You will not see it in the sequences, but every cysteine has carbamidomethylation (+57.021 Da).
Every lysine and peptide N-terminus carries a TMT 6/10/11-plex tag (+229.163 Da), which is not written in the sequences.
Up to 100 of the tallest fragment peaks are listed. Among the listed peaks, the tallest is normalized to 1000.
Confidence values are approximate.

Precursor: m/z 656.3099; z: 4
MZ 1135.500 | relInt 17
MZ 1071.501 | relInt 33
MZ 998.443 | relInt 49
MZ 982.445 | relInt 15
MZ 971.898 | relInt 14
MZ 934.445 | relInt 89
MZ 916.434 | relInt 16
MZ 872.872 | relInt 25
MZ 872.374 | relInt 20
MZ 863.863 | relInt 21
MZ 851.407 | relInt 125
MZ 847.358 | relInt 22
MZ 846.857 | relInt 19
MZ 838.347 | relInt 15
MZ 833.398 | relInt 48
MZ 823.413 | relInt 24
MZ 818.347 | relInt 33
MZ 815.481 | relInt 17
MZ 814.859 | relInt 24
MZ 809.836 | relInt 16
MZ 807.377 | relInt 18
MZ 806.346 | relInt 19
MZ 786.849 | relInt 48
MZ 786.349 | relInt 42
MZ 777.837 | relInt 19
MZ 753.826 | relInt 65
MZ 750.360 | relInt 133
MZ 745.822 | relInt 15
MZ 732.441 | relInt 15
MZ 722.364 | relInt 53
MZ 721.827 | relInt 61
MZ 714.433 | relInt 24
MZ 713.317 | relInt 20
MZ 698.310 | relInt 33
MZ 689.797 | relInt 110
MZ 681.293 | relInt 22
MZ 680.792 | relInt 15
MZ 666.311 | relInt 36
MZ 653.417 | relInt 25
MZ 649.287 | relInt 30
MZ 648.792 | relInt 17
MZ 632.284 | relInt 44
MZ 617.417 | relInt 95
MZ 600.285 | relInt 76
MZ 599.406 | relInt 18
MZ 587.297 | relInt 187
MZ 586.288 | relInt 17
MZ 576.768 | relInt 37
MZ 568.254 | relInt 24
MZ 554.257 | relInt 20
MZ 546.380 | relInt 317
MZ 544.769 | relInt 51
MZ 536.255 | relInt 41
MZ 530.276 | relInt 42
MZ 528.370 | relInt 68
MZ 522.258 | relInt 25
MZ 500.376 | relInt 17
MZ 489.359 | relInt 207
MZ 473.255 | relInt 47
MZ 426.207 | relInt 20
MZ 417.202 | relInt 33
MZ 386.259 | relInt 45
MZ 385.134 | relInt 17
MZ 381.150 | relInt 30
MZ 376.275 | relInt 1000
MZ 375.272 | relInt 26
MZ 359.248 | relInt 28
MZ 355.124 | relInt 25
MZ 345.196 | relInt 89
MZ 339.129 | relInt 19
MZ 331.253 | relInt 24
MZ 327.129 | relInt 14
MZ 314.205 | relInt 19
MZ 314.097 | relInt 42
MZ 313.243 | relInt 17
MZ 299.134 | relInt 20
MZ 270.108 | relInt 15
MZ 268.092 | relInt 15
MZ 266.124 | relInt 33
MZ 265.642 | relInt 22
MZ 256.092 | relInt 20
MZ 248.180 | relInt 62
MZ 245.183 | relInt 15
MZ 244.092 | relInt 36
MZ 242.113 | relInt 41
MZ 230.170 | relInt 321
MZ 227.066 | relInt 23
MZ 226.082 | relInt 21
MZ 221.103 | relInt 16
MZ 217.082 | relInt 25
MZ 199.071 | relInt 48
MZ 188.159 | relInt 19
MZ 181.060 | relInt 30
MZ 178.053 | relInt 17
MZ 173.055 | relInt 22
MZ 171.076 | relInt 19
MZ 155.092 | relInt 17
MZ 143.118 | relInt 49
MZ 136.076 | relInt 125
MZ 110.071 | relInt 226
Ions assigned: {"376.275": "y(1)+ +K", "489.359": "y(2)+ +L", "245.183": "y(2)++", "546.380": "y(3)+ +G", "617.417": "y(4)+ +A", "732.441": "y(5)+ +D", "815.481": "y(6)+ +T(-h2o)", "345.196": "b(1)+ +D", "473.255": "b(2)+ +Q", "530.276": "b(3)+ +G", "587.297": "b(4)+ +G", "750.360": "b(5)+ +Y", "851.407": "b(6)+ +T", "998.443": "b(7)+ +M(ox)", "1135.500": "b(8)+ +H", "568.254": "b(8)++", "632.284": "b(9)++ +Q", "689.797": "b(10)++ +D", "753.826": "b(11)++ +Q", "818.347": "b(12)++ +E", "846.857": "b(13)++ +G", "359.248": "y(1)-NH3+", "528.370": "y(3)-H2O+", "599.406": "y(4)-H2O+", "714.433": "y(5)-H2O+", "833.398": "b(6)-H2O+", "934.445": "b(7)-CH4SO+", "1071.501": "b(8)-CH4SO+", "680.792": "b(10)-H2O++", "809.836": "b(12)-NH3++", "838.347": "b(13)-NH3++", "722.364": "a(5)+", "823.413": "a(6)+", "171.076": "int. DT(-h2o)-CO", "173.055": "int. GD", "181.060": "int. DT(-h2o)-H2O", "199.071": "int. DT(-h2o)", "244.092": "int. QD", "256.092": "int. GDT(-h2o)", "266.124": "int. HQ", "270.108": "int. T(-h2o)DA", "314.097": "int. DT(-h2o)D", "327.129": "int. T(-h2o)DAG", "381.150": "int. HQD", "385.134": "int. EGDT(-h2o)", "110.071": "Imm-H", "136.076": "Imm-Y", "230.170": "cleaved tag", "681.293": "b(10)-H2O++ 13C", "847.358": "b(13)++ 13C"}
Matches:
1. DQGGYTM(ox)HQDQEGDT(-h2o)DAGLK: 40%
2. DQGGYTM(ox)HQDQEGDTD(-h2o)AGLK: 35%
3. DQGGYTM(ox)HQDQEGD(-h2o)TDAGLK: 15%
From protein: Microtubule-associated protein tau (MAPT, P10636) | Protein positions: 25-44 | Precursor neutral mass: 2621.210 Da

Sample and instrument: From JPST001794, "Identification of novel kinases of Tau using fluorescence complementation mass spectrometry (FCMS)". The sample was taken from Homo sapiens. Sample conditions: treatment: in vitro phosphorylation by ZAP70. The peptides result from digestion with trypsin.